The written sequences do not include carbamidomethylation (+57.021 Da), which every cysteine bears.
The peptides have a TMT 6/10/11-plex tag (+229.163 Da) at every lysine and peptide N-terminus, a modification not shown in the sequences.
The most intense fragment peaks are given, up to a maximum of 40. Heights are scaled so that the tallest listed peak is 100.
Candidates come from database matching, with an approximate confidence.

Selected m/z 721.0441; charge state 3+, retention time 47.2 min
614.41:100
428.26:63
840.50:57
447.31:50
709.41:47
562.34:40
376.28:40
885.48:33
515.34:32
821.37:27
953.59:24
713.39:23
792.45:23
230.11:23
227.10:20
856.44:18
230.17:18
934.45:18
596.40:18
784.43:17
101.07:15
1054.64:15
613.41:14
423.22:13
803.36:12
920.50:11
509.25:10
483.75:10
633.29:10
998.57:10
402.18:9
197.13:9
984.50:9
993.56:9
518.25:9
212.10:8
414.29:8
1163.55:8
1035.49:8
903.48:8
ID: ACGDSTLTQITAGLDPVGR [very high]
Modifications: only the fixed ones; Mass error: +2.6 ppm; Explained intensity: 32%; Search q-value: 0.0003; Organism: Rattus norvegicus; Neutral mass: 2160.110 Da; Order taken from the database: A1-D4, S5-T6, T8-Q9, G13-D15, P16-R19
Annotated peaks: 428.26 [y4]; 885.48 [y9]; 821.37 [b6]; 713.39 [y7]; 230.11 [int TAG]; 230.17 [whole tag]; 934.45 [b7]; 784.43 [y8]; 101.07 [imm Q]; 803.36 [b6-18]; 633.29 [b4]; 998.57 [y10]; 212.10 [int TAG-18]; 1163.55 [b9]

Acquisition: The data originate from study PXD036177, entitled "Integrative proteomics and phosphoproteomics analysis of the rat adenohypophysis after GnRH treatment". Species sampled: Rattus norvegicus. Conditions of this sample: material: adenohypophysis; multiplexed conditions: negative control and GnRH (gonadorelin) treated. Proteins were cut into peptides with trypsin. For these measurements the instrument was Q Exactive HF and fragmentation was done by HCD.